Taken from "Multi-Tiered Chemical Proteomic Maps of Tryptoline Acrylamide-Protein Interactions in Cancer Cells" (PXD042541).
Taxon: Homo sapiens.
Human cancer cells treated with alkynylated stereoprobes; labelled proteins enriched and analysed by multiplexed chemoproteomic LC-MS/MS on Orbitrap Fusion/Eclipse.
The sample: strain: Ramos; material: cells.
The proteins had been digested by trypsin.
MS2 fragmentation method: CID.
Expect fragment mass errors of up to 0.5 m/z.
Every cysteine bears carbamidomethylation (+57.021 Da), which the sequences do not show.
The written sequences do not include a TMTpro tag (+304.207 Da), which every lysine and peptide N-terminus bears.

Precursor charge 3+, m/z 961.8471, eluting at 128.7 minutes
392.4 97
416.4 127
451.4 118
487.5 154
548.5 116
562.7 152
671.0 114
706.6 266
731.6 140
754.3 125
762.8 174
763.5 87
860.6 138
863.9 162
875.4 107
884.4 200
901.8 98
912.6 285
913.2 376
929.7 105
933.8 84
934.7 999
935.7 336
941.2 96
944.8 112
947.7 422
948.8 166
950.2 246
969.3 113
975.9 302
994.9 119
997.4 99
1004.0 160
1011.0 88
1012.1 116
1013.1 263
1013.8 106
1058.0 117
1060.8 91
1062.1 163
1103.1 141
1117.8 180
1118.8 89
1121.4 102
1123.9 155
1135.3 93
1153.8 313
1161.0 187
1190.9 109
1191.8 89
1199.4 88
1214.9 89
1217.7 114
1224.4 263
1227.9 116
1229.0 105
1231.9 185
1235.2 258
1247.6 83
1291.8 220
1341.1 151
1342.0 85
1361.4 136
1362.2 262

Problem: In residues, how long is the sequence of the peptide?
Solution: It has 24 residues.

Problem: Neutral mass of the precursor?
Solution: The m/z less the proton mass (1.00728), all multiplied by 3, is 2882.519 Da.

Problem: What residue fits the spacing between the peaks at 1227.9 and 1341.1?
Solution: The step is 113.2; leucine or isoleucine (L/I) has residue mass 113.1 and matches it.

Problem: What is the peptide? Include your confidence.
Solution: SPSWTAPPVIALQNGLSEDEALQR 99%

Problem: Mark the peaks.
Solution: y3 (416.4); y4 (487.5); a3 (548.5); y6 (731.6); b12-H2O 2+ (754.3); y7 (860.6); b14-H2O 2+ (875.4); b14 2+ (884.4); y8-H2O (929.7); b6 (934.7); b6 13C (935.7); y8 (947.7); y8 13C (948.8); b16 2+ (969.3); y18 2+ (975.9); y9 (1060.8); y20 2+ (1062.1); y10 (1117.8); y10 13C (1118.8); b20 2+ (1199.4); b9 (1227.9); b9 13C (1229.0); y11 (1231.9); b10 (1341.1); b10 13C (1342.0)

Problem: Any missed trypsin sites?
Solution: No missed sites.

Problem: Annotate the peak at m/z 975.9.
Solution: For m/z 975.9, the assignment is y18 2+: the last 18 residues (PPVIALQNGLSEDEALQR), charge 2+.